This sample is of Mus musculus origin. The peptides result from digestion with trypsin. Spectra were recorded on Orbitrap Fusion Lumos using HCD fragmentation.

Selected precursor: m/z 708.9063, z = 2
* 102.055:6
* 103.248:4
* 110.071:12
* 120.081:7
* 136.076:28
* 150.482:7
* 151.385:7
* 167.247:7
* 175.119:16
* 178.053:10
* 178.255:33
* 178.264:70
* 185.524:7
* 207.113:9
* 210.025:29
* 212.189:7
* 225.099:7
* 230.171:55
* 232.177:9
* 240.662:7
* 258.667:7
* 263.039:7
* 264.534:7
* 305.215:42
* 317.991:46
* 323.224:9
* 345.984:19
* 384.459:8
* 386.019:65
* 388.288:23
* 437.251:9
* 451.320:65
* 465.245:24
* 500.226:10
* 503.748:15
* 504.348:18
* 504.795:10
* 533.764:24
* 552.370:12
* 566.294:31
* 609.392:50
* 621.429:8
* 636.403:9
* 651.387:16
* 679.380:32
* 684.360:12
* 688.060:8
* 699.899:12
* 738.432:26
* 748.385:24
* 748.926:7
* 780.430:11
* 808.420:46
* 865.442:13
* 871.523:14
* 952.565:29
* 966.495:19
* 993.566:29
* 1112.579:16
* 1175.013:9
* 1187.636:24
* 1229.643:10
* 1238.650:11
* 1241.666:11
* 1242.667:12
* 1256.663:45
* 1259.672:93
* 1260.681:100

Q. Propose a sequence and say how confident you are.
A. {"[TMTpro]-C[Carbamidomethyl]TLEGTK[TMTpro]": 0.99}

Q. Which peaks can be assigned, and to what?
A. y1 +K[TMTpro] at 451.320, y2 +T at 552.370, y3 +G at 609.392, y4 +E at 738.432, y6 +TL at 952.565, b1 +[TMTpro]-C[Carbamidomethyl] at 465.245, b2 +T at 566.294, b3 +L at 679.380, b4 +E at 808.420, b5 +G at 865.442, b6 +T at 966.495, a1 at 437.251, a3 at 651.387, a4 at 780.430, precursor-H2O(2+) at 699.899, imm. E at 102.055, whole tag at 305.215

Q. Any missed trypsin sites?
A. No site was missed.

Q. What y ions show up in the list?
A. y1, y2, y3, y4 and y6.